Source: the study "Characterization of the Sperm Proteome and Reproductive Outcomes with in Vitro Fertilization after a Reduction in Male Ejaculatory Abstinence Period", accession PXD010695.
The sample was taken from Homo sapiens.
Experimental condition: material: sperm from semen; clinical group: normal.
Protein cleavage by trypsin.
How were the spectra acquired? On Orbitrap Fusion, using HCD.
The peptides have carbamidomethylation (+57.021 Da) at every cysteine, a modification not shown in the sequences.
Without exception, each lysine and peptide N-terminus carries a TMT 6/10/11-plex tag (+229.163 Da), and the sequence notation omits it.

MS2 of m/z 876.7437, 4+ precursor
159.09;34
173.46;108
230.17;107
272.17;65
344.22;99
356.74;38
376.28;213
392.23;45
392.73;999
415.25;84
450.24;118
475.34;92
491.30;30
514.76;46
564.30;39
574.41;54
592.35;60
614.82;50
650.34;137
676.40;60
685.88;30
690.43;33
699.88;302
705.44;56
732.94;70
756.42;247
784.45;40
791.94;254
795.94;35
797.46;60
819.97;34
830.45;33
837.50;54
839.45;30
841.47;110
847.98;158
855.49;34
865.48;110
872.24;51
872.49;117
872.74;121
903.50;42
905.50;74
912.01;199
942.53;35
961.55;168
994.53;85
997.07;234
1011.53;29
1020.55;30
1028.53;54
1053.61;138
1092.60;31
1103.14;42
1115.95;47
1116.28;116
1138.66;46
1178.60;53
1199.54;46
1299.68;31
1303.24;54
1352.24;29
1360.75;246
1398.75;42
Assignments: 376.28: y_1 +K, 475.34: y_2 +V, 574.41: y_3 +V, 865.48: y_5 +CM, 994.53: y_6 +E, 676.40: y_7²⁺ +K, 732.94: y_8²⁺ +L, 797.46: y_9²⁺ +E, 847.98: y_10²⁺ +T, 912.01: y_11²⁺ +Q, 961.55: y_12²⁺ +V, 997.07: y_13²⁺ +A, 1053.61: y_14²⁺ +L, 1103.14: y_15²⁺ +V, 1138.66: y_16²⁺ +A, 1303.24: y_19²⁺ +EVT, 1360.75: y_20²⁺ +D, 784.45: b_5, 392.73: b_5²⁺, 450.24: b_6²⁺ +D, 1028.53: b_7 +E, 514.76: b_7²⁺, 564.30: b_8²⁺ +V, 614.82: b_9²⁺ +T, 1299.68: b_10 +A, 650.34: b_10²⁺, 1398.75: b_11 +V, 699.88: b_11²⁺, 756.42: b_12²⁺ +L, 791.94: b_13²⁺ +A, 841.47: b_14²⁺ +V, 905.50: b_15²⁺ +Q, 1020.55: b_17²⁺ +TE, 903.50: y_11-NH3²⁺, 1352.24: y_20-NH3²⁺, 1011.53: b_17-H2O²⁺, 872.24: p-H2O⁴⁺, 872.49: p-NH3⁴⁺, 230.17: intact tag, 872.74: p-NH3⁴⁺ M+1
Likeliest peptide: SVRPN[Deamidated]DEVTAVLAVQTELKECMVVK, almost certain
Molecular formula: C144[13C]12H266N35[15N]3O47S2 | Theoretical neutral mass: 3502.9348 Da | Matched intensity: 81% | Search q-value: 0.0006 | Neutral mass: 3502.946 Da | Order taken from the database: S1-N5, C21-M22